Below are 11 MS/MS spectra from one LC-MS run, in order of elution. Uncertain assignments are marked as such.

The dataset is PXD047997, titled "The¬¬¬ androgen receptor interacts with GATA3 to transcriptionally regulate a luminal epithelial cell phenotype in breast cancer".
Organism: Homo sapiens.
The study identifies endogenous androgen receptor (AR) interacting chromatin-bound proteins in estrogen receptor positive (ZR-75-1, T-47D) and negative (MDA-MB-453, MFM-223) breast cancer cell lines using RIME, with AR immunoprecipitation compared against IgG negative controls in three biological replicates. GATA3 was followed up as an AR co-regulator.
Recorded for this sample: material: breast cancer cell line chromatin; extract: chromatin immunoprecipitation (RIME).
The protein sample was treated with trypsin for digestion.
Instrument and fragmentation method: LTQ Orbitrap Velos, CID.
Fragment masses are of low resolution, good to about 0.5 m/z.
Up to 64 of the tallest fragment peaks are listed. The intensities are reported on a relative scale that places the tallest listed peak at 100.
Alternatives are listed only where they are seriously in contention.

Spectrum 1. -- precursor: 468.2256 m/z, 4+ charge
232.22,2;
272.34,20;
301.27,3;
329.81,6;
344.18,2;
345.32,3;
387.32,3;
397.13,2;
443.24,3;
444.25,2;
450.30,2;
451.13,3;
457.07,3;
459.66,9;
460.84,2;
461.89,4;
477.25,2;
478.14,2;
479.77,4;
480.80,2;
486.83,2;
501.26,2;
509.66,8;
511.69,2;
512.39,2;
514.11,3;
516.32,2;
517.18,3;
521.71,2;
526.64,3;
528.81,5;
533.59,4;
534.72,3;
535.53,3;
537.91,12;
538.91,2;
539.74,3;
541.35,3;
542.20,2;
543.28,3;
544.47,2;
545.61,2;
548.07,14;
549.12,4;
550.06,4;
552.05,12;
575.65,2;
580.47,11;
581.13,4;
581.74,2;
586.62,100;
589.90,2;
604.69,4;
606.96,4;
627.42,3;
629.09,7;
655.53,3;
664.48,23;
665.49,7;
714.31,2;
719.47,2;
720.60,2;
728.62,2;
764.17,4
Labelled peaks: y3 +PGK at 301.27, y9++ at 516.32, y10++ +K at 580.47, y12++ +AP at 664.48, y15+++ +DAQ at 548.07, y16+++ +N[Deamidated] at 586.62, b5 at 543.28, b5++ at 272.34
Rank 1: LN[Deamidated]DAQAPKEEDNN[Deamidated]KPGK (confidence 60%) or LN[Deamidated]DAQAPKEEDN[Deamidated]NKPGK (confidence 25%) or LNDAQ[Deamidated]APKEEDNN[Deamidated]KPGK (confidence 5%)
Species: Staphylococcus aureus

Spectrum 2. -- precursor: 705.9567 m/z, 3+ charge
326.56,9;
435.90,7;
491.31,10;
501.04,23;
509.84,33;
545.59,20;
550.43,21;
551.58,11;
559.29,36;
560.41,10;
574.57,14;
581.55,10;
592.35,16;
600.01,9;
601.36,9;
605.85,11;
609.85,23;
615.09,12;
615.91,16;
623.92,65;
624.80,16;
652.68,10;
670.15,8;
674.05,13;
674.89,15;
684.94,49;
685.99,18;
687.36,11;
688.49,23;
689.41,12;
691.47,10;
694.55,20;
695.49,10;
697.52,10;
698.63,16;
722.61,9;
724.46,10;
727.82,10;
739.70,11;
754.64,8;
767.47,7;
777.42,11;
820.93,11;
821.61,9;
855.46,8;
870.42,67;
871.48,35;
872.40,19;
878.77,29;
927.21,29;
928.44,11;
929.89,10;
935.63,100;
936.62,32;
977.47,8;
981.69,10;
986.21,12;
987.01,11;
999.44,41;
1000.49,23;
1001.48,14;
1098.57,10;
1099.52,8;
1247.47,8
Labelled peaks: y5 at 592.35, y7 +YD at 870.42, y7++ at 435.90, y8 +E at 999.44, y9 +V at 1098.57, y15++ at 878.77, y16++ +N at 935.63, b6 at 670.15, b9++ +SFN at 509.84, b10++ +V at 559.29, b11++ +E at 623.92, y7 isotope at 871.48, y8 isotope at 1000.49
Rank 1: M[Oxidation]VNN[Deamidated]GHSFNVEYDDSQDK (confidence 85%)
Calculated monoisotopic mass: 2114.8487 Da
Explained intensity: 40%
Species: Bos taurus
Stretches of unproven order: M1-V2, N4-H6, S7-N9, Y12-D13, D14-K18

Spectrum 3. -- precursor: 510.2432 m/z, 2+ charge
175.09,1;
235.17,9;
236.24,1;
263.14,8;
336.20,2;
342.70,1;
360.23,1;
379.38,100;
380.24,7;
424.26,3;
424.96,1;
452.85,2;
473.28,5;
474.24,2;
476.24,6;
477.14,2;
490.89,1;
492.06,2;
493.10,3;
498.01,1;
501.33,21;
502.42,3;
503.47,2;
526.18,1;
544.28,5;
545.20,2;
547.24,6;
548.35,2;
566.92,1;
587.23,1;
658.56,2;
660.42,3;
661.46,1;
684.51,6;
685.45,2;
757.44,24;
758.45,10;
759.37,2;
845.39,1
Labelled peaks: y4 at 476.24, y5 +A at 547.24, y6 +I at 660.42, y7 +P at 757.44, y7++ at 379.38, b2 +DF at 263.14, b4 +PI at 473.28, b5 +A at 544.28, a2 at 235.17, p-H2O++ at 501.33, b4 isotope at 474.24, y4 isotope at 477.14, b5 isotope at 545.20, y5 isotope at 548.35, y6 isotope at 661.46, y7 isotope at 758.45
Rank 1: DFPIAN[Deamidated]GER (confidence 85%)
Calculated monoisotopic mass: 1018.4720 Da
Explained intensity: 81%
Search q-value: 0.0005
Species: Bos taurus
Stretches of unproven order: D1-F2, N6-R9

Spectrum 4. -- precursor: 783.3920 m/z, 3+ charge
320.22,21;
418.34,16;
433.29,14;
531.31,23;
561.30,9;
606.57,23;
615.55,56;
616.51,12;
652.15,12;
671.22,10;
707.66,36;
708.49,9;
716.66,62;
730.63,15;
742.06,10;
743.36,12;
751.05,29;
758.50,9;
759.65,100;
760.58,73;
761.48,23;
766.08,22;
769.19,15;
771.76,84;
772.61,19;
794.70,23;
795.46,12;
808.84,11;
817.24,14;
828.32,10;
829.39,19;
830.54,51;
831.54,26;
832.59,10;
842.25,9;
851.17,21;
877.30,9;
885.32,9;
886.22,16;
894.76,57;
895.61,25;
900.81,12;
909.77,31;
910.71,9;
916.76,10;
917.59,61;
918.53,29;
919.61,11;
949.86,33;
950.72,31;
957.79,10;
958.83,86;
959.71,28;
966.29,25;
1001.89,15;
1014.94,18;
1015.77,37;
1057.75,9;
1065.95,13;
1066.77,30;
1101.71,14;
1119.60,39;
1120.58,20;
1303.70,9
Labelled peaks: y4 at 418.34, y5 +L at 531.31, y8 +AN[Deamidated]L at 830.54, y9 +S at 917.59, y12++ +PSQ at 615.55, y14++ +DD at 730.63, y15++ +K at 794.70, y16++ +L at 851.17, y17++ +S at 894.76, y18++ +Q at 958.83, b3 +N[Deamidated]GF at 320.22, b4 +I at 433.29, b5 +Q at 561.30, b10 at 1119.60, b12 +PS at 1303.70, b13++ +Q at 716.66, b17++ at 909.77, b18++ +L at 966.29, b19++ +A at 1001.89, b20++ +E at 1065.95, b21++ +A at 1101.71, y12-H2O++ at 606.57, b7-H2O at 743.36, b13-H2O++ at 707.66, b14-H2O++ at 751.05, y7 or b14++ at 759.65, y8 isotope at 831.54, y9 isotope at 918.53, b10 isotope at 1120.58
Rank 1: N[Deamidated]GFIQSLKDDPSQSAN[Deamidated]LLAEAK (confidence 90%) or N[Deamidated]GFIQSLKDDPSQ[Deamidated]SANLLAEAK (confidence 5%)
Calculated monoisotopic mass: 2347.1543 Da
Explained intensity: 58%
Species: Staphylococcus aureus
Stretches of unproven order: N1-F3, P11-S12, A15-L17

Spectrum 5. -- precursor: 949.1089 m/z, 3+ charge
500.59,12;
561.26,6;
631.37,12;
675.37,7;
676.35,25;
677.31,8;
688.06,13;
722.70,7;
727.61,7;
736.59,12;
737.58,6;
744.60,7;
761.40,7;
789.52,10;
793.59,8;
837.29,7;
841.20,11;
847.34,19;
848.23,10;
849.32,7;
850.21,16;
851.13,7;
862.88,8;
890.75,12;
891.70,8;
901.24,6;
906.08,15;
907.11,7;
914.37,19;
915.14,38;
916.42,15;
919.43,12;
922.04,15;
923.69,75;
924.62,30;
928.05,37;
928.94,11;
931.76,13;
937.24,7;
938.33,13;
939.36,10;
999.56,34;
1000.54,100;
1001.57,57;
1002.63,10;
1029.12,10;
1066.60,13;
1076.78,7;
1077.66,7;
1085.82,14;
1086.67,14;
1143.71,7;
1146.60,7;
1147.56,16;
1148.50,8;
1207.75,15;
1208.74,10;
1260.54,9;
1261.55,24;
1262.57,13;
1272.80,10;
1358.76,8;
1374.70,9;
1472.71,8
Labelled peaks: y4 at 561.26, y5 +N[Deamidated] at 676.35, y6 +L at 789.52, y8 +PN at 1000.54, y9 +M[Oxidation] at 1147.56, y10 +N at 1261.55, y10++ at 631.37, y11 +L at 1374.70, y11++ at 688.06, y12++ +I at 744.60, y14++ +YE at 890.75, y16++ +AF at 999.56, b6 at 761.40, b8 +SA at 919.43, b9 +F at 1066.60, b11 +YE at 1358.76, b12++ +I at 736.59, b14++ +LN at 850.21, b15++ +M[Oxidation] at 923.69, b17++ +PN at 1029.12, b18++ +L at 1085.82, b20++ +N[Deamidated]E at 1207.75, b12-H2O++ at 727.61, b14-H2O++ at 841.20, b18-H2O++ at 1076.78, y5 isotope at 677.31, y8 isotope at 1001.57, y9 isotope at 1148.50, y10 isotope at 1262.57
Rank 1: FNKDQQSAFYEILNM[Oxidation]PNLN[Deamidated]EEQR (confidence 80%) or FNKDQQSAFYEILNM[Oxidation]PN[Deamidated]LNEEQR (confidence 10%) or FNKDQQSAFYEILNM[Oxidation]PNLNEEQ[Deamidated]R (confidence 5%)
Species: Staphylococcus aureus

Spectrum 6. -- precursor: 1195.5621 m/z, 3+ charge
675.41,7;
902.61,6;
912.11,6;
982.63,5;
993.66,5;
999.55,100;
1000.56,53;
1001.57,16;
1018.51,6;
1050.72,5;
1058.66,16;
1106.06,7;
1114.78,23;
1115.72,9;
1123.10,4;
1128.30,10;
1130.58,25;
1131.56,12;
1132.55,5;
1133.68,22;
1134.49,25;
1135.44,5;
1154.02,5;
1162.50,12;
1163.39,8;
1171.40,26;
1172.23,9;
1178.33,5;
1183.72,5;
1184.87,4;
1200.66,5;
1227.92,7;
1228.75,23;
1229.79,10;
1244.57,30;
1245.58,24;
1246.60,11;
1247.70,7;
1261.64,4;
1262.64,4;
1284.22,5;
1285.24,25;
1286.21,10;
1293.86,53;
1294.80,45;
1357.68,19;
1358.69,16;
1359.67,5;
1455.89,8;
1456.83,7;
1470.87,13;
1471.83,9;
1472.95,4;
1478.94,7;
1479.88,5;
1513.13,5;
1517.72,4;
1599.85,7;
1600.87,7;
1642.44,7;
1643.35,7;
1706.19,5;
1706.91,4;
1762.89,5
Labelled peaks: y5 at 675.41, y7 +NL at 902.61, y8 +P at 999.55, y9 +M at 1130.58, y10 +N at 1244.57, y11 +L at 1357.68, y12 +I at 1470.87, y13 +E at 1599.85, y14 +Y at 1762.89, y21++ at 1284.22, y24++ +KFN at 1478.94, y28+++ at 1133.68, b9 at 1018.51, b11 +KD at 1261.64, b13 +QQ at 1517.72, b16++ +SAF at 912.11, b17++ +Y at 993.66, b19++ +EI at 1114.78, b20++ +L at 1171.40, b22++ +NM at 1293.86, b25++ +PNL at 1455.89, y8 isotope at 1000.56, y9 isotope at 1131.56, y10 isotope at 1245.58, b11 isotope at 1262.64, y11 isotope at 1358.69, y12 isotope at 1471.83, y13 isotope at 1600.87
Rank 1: ADAQQN[Deamidated]KFNKDQQSAFYEILNMPNLNEEQR (confidence 30%) or ADAQQNKFN[Deamidated]KDQQSAFYEILNMPNLNEEQR (confidence 25%) or ADAQ[Deamidated]QNKFNKDQQSAFYEILNMPNLNEEQR (confidence 20%) or ADAQQ[Deamidated]NKFNKDQQSAFYEILNMPNLNEEQR (confidence 20%)
Species: Staphylococcus aureus

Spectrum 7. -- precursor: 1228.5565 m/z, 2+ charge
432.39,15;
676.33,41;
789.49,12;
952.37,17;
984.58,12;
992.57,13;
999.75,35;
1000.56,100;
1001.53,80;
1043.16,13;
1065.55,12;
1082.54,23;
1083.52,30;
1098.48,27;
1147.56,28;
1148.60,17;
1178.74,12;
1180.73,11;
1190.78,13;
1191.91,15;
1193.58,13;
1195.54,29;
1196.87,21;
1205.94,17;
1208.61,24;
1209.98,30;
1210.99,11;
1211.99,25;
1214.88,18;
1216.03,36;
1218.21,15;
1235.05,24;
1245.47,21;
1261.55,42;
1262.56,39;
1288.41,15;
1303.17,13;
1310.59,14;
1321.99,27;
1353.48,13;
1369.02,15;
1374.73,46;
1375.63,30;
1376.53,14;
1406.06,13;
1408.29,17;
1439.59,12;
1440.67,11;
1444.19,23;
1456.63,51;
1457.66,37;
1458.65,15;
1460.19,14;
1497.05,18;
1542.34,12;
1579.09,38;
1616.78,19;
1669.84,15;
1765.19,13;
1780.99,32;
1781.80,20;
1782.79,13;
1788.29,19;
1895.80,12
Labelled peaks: y3 +EQR at 432.39, y5 +N[Deamidated]E at 676.33, y6 +L at 789.49, y8 +PN at 1000.56, y9 +M[Oxidation] at 1147.56, y10 +N at 1261.55, y11 +L at 1374.73, y13 +EI at 1616.78, y16++ +AFY at 999.75, y17++ +S at 1043.16, b9 at 1082.54, b10 +L at 1195.54, b12 +NM[Oxidation] at 1456.63, b15 +PNL at 1780.99, b16 +N[Deamidated] at 1895.80, b8-NH3 at 952.37, b9-NH3 at 1065.55, b12-NH3 at 1439.59, y8 isotope at 1001.53, y9 isotope at 1148.60, y10 isotope at 1262.56, y11 isotope at 1375.63, b12-NH3 isotope at 1440.67, b12 isotope at 1457.66, b15 isotope at 1781.80
Rank 1: DQQSAFYEILNM[Oxidation]PNLN[Deamidated]EEQR (confidence 90%)
Calculated monoisotopic mass: 2455.0962 Da
Explained intensity: 52%
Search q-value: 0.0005
Species: Staphylococcus aureus
Stretches of unproven order: D1-Q3, A5-Y7, E8-I9, P13-N14, E18-R20

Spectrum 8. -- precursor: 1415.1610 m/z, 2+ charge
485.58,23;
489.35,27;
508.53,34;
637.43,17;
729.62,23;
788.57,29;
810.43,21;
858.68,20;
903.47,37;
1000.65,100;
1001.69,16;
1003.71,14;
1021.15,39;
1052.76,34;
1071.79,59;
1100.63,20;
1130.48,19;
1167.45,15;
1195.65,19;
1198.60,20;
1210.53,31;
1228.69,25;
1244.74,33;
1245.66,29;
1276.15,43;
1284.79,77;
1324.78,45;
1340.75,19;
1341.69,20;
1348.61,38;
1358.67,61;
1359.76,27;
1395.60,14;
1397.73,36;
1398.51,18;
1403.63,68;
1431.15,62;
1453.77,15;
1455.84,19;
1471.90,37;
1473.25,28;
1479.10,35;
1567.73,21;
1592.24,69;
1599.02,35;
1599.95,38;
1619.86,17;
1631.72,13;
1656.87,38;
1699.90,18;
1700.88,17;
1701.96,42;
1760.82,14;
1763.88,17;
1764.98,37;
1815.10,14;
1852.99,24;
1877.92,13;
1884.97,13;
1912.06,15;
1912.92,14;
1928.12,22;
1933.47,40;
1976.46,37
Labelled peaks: y6 at 788.57, y7 +N[Deamidated] at 903.47, y8 +P at 1000.65, y12 at 1471.90, y14 +YE at 1763.88, y21++ at 1284.79, y10-NH3 at 1228.69, b13-NH3 at 1567.73, b11-H2O or y11-H2O at 1340.75, y11 or b11 at 1358.67, b12-H2O or y12-H2O at 1453.77, y8 isotope at 1001.69
Rank 1: FNKDQQSAFYEILNMPN[Deamidated]LNEEQR (confidence 40%) or FNKDQQSAFYEILN[Deamidated]MPNLNEEQR (confidence 30%) or FNKDQQSAFYEILNMPNLN[Deamidated]EEQR (confidence 10%) or FNKDQQSAFYEILNMPNLNEEQ[Deamidated]R (confidence 5%)
Species: Staphylococcus aureus

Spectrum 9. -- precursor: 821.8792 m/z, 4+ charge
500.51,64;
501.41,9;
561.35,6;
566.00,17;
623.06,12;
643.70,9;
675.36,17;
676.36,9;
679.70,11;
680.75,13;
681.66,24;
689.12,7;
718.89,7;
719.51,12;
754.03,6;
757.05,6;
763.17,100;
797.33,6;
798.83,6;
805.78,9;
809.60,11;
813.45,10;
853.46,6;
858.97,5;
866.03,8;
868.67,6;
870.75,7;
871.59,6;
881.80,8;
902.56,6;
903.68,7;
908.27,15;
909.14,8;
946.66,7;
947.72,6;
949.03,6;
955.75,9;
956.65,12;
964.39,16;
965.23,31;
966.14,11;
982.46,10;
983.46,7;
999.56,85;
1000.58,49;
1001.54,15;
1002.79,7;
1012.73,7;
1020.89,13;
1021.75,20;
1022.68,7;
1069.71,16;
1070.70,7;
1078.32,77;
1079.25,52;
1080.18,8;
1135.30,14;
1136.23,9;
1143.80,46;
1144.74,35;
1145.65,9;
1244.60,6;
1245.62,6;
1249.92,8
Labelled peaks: y4 at 561.35, y5 +N at 675.36, y7 +NL at 902.56, y8 +P at 999.56, y8++ at 500.51, y9++ +M at 566.00, y10 +N at 1244.60, y10++ at 623.06, b15++ at 908.27, b16++ +I at 964.39, b17++ +L at 1020.89, b18++ +N at 1078.32, b19++ +M at 1143.80, y15++ or b16-H2O++ at 955.75, y8 isotope at 1000.58, y10 isotope at 1245.62
Rank 1: ADNNFNKEQQN[Deamidated]AFYEILNMPNLNEEQR (confidence 25%) or ADNNFNKEQQ[Deamidated]NAFYEILNMPNLNEEQR (confidence 15%) or ADNNFNKEQ[Deamidated]QNAFYEILNMPNLNEEQR (confidence 15%) or ADN[Deamidated]NFNKEQQNAFYEILNMPNLNEEQR (confidence 10%)

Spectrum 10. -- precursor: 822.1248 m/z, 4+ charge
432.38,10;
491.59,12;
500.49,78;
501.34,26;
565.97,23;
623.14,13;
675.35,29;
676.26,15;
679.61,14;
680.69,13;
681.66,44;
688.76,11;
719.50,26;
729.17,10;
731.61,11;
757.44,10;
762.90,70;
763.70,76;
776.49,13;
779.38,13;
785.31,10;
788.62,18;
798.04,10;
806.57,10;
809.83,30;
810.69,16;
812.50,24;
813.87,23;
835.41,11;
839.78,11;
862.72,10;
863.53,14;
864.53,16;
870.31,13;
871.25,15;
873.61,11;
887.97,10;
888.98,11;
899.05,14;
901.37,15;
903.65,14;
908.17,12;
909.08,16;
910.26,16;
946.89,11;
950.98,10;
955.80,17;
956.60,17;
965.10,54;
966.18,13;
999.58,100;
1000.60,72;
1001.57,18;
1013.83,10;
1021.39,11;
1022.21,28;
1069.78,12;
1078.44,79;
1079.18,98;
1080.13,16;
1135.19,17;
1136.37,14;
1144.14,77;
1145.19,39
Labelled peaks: y3 +EQR at 432.38, y5 +NE at 675.35, y6 +L at 788.62, y8 +PN at 999.58, y8++ at 500.49, y15++ at 955.80, b16++ at 965.10, b18++ +LN at 1078.44, b19++ +M at 1144.14, y8 isotope at 1000.60
Rank 1: ADNNFNKEQQ[Deamidated]N[Deamidated]AFYEILNMPNLNEEQR (confidence 10%) or ADNNFNKEQ[Deamidated]QN[Deamidated]AFYEILNMPNLNEEQR (confidence 10%) or ADNNFNKEQ[Deamidated]Q[Deamidated]NAFYEILNMPNLNEEQR (confidence 10%) or ADN[Deamidated]N[Deamidated]FNKEQQNAFYEILNMPNLNEEQR (confidence 5%)

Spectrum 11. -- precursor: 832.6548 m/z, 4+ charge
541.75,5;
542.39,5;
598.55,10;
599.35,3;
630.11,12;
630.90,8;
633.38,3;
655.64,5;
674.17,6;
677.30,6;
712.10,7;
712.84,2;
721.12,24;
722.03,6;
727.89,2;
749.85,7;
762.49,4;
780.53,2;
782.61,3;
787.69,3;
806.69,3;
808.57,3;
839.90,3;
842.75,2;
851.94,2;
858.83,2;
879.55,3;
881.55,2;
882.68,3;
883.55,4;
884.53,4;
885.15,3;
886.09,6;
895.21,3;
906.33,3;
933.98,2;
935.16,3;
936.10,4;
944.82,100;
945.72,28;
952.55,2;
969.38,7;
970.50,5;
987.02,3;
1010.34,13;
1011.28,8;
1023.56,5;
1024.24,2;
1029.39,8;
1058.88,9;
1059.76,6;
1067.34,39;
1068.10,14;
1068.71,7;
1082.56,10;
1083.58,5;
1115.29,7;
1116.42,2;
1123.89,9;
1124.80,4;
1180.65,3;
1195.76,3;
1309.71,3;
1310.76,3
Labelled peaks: y16++ at 944.82, y16+++ at 630.11, y17++ +M at 1010.34, y18++ +N at 1067.34, b6 at 677.30, b8 +YE at 969.38, b9 +I at 1082.56, b10++ +L at 598.55, b11 +N at 1309.71, b12++ +M at 721.12, y19++ or b19-H2O++ at 1123.89, b8 isotope at 970.50, b9 isotope at 1083.58, b11 isotope at 1310.76
Rank 1: DQQSAFYEILNMPNLNEEQRN[Deamidated]GFIQSLK (confidence 40%) or DQQSAFYEILNMPNLN[Deamidated]EEQRNGFIQSLK (confidence 15%) or DQQSAFYEILNMPNLNEEQ[Deamidated]RNGFIQSLK (confidence 15%) or DQQSAFYEILNMPN[Deamidated]LNEEQRNGFIQSLK (confidence 10%)